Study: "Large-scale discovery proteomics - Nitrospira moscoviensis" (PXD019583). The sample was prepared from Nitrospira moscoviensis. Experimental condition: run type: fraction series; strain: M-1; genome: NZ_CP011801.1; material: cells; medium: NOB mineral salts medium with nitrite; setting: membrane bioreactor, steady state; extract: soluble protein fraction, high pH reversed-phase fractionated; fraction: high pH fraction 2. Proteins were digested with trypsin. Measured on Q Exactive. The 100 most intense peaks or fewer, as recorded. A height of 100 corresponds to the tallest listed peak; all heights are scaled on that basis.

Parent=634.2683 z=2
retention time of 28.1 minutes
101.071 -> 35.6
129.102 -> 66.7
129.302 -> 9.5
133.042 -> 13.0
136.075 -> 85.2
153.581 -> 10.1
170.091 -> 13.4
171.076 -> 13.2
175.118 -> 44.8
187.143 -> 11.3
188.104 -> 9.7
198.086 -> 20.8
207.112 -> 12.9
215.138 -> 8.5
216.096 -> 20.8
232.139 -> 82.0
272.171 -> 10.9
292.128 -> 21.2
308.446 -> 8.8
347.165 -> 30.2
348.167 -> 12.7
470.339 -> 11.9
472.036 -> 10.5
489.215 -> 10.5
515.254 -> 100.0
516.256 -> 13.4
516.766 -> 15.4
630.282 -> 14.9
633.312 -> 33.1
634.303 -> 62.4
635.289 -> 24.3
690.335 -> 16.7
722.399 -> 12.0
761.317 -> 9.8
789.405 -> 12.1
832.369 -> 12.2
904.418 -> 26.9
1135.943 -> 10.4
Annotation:
- a1, 101.071
- immonium Y, 136.075
- y1, 175.118
- a2, 188.104
- b2-H2O, 198.086
- b2, 216.096
- y2, 232.139
- internal YQ, 292.128
- y3, 347.165
- y3 isotope, 348.167
- y5, 515.254
- y5 isotope, 516.256
- y6, 630.282
- y7, 761.317
Match: QSYQMDPAN(+0.98)GR (confident, 99%)
Mods: deamidation on N9 | Intensity explained: 53% | From protein: Delta-aminolevulinic acid dehydratase (hemB, A0A0K2GB49) | Residues: 218-228